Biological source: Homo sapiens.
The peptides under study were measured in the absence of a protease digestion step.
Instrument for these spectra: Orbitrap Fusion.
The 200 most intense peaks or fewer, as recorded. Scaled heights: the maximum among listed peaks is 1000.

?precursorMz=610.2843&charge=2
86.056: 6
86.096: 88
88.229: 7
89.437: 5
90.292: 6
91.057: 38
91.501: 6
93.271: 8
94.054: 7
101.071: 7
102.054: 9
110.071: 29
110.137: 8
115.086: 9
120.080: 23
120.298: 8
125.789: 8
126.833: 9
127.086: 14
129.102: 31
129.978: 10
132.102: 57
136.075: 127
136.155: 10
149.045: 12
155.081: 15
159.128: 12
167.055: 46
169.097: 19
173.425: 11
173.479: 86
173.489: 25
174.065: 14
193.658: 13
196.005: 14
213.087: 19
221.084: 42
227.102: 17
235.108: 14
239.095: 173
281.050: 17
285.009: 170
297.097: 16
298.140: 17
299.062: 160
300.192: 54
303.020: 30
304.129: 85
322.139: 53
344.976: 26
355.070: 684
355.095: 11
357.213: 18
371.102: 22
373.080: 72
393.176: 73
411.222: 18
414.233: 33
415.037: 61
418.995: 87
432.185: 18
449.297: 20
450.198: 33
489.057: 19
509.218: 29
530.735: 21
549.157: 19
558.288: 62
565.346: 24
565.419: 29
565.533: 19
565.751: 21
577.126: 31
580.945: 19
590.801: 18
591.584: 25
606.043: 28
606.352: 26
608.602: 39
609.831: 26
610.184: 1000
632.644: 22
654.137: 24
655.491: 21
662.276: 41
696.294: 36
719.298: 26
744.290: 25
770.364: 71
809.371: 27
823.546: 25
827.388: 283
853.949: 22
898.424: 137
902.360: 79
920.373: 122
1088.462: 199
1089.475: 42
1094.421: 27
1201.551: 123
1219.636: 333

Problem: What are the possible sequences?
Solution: GTYAGPDGSGGPAL - 0.99

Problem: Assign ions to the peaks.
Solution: 86.096 immonium L/I, 132.102 y1, 136.075 immonium Y, 300.192 y3, 304.129 b3-H2O, 322.139 b3, 357.213 y4, 393.176 b4, 414.233 y5, 432.185 b5-H2O, 450.198 b5, 558.288 y7, 662.276 b7, 719.298 b8, 770.364 y9, 809.371 y10-H2O, 827.388 y10, 898.424 y11, 902.360 b11-H2O, 920.373 b11, 1088.462 b13, 1089.475 b13 isotope

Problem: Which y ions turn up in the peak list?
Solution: y1, y3, y4, y5, y7, y9, y10 and y11.

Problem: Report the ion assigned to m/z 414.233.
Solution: The peak at m/z 414.233 belongs to y5, i.e. the last 5 residues (GGPAL), charge 1+.

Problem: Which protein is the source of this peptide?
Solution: Zinc finger protein ZIC 5 (ZIC5, Q96T25), residues 222 to 235.

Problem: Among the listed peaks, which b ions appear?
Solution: b3, b4, b5, b7, b8, b11 and b13.